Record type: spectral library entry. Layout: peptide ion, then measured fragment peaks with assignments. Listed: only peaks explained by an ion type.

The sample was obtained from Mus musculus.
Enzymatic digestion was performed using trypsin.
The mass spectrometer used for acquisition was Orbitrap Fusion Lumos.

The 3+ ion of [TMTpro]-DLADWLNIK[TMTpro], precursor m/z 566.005
-----
* 719.394=100 = b4
* 159.092=81 = immonium W
* 451.321=53 = y1
* 533.329=23 = b2
* 420.243=21 = b1
* 905.469=21 = b5
* 604.368=14 = b3
-----
Match probability: 99%

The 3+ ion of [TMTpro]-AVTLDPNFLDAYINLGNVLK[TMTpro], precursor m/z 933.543
-----
* 804.483=100 = b5
* 451.326=41 = y1
* 564.406=32 = y2
* 120.081=27 = immonium F
* 212.104=24 = internal PN
* 689.452=16 = b4
* 1015.583=16 = b7
* 587.285=14 = internal PNFLD
* 834.542=14 = y5
* 576.373=13 = b3
* 376.254=10 = b1
* 475.321=10 = b2
* 136.077=8 = immonium Y
* 359.173=8 = internal PNF
* 305.215=7 = cleaved tag
* 892.524=7 = y13++
* 228.136=7 = internal IN
* 285.158=6 = internal NLG
* 663.479=6 = y3
* 777.513=5 = y4
* 229.120=4 = internal LD
* 1061.667=4 = y7
* 184.108=4 = internal PN-CO
* 1162.652=4 = b8
* 200.140=4 = internal IN-CO
* 671.436=3 = b4-H2O
* 330.167=3 = internal TLD
* 558.355=3 = b3-H2O
* 947.619=3 = y6
* 786.480=3 = b5-H2O
-----
Match probability: 99%

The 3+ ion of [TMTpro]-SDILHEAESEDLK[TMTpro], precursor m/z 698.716
-----
* 110.072=100 = immonium H
* 733.445=65 = b4
* 620.359=38 = b3
* 500.281=29 = b6++
* 451.320=24 = y1
* 507.275=24 = b2
* 435.758=18 = b5++
* 681.336=14 = y9++
* 305.217=13 = cleaved tag
* 564.408=11 = y2
* 679.438=8 = y3
* 895.510=7 = y5
* 267.110=6 = internal HE
* 1095.588=6 = y7
* 535.804=5 = b7++
-----
Match probability: 99%

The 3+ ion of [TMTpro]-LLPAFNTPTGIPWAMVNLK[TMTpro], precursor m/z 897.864
-----
* 451.322=100 = y1
* 531.390=92 = b2
* 699.474=78 = b4
* 678.451=57 = y3
* 418.301=46 = b1
* 120.081=42 = immonium F
* 355.178=42 = internal PWA
* 1061.638=36 = b7
* 846.538=30 = b5
* 305.216=26 = cleaved tag
* 960.583=25 = b6
* 1262.739=24 = y8
* 777.514=24 = y4
* 564.410=23 = y2
* 979.593=22 = y6
* 104.053=22 = immonium M
-----
Match probability: 99%

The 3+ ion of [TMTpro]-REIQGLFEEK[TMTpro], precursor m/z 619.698
-----
* 120.081=100 = immonium F
* 451.323=72 = y1
* 871.503=65 = b5-NH3
* 973.620=59 = a6
* 580.365=56 = y2
* 639.369=52 = b8++
* 573.335=52 = b2-NH3
* 709.407=49 = y3
* 1249.725=46 = y8-H2O
* 574.842=44 = b7++
* 1120.691=43 = a7
* 501.313=40 = b6++
* 1277.725=38 = b8
* 444.767=38 = b5++
* 703.890=37 = b9++
* 856.485=37 = y4
* 888.521=35 = b5
* 1001.610=31 = b6
* 1378.765=30 = y9-H2O
* 686.418=28 = b3-NH3
* 984.585=23 = b6-NH3
* 1250.686=20 = y8-NH3
* 1406.765=20 = b9
* 625.371=18 = y8-H2O++
* 831.513=18 = b4
* 305.217=17 = cleaved tag
* 1148.680=16 = b7
* 102.056=15 = immonium E
* 436.250=15 = b5-NH3++
-----
Match probability: 99%